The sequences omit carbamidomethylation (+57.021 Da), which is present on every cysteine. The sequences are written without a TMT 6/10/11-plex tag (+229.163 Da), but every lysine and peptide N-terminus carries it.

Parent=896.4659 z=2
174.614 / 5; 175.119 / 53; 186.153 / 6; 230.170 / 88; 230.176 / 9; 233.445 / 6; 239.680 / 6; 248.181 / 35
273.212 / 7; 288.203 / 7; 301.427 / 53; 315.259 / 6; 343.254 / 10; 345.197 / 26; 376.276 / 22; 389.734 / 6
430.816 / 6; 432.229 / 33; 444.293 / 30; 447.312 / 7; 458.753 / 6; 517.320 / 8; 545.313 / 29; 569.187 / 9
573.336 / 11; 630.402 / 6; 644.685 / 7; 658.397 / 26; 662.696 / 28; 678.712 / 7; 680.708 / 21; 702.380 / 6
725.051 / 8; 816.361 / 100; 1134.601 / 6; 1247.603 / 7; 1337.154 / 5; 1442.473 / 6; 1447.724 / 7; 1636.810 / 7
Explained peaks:
| m/z | ion |
|---|---|
| 175.119 | y1 |
| 444.293 | y4 |
| 573.336 | y5 |
| 702.380 | y6 |
| 1247.603 | y11 |
| 1447.724 | y13 |
| 345.197 | b1 |
| 432.229 | b2 |
| 545.313 | b3 |
| 658.397 | b4 |
| 517.320 | a3 |
| 630.402 | a4 |
| 230.170 | cleaved tag |
First choice: DSLISSEEEEGLVR (0.99)
PTMs: only the fixed ones
Elemental formula: C72[13C]4H127N18[15N]O30
Backbone bonds with an ion: 8 of 13
From protein: Metabotropic glutamate receptor 5 (Grm5, Q3UVX5)

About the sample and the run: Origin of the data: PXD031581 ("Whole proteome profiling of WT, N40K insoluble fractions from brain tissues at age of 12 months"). Taxonomy: Mus musculus. Conditions of this sample: run type: fraction series; material: hippocampus; time: 12 months of age; extract: RIPA-insoluble fraction (8 M urea, 2% SDS); tmt mix: wild type and N40K transgenic; fraction: 15. Proteins were digested with trypsin. Acquisition: HCD on Q Exactive HF.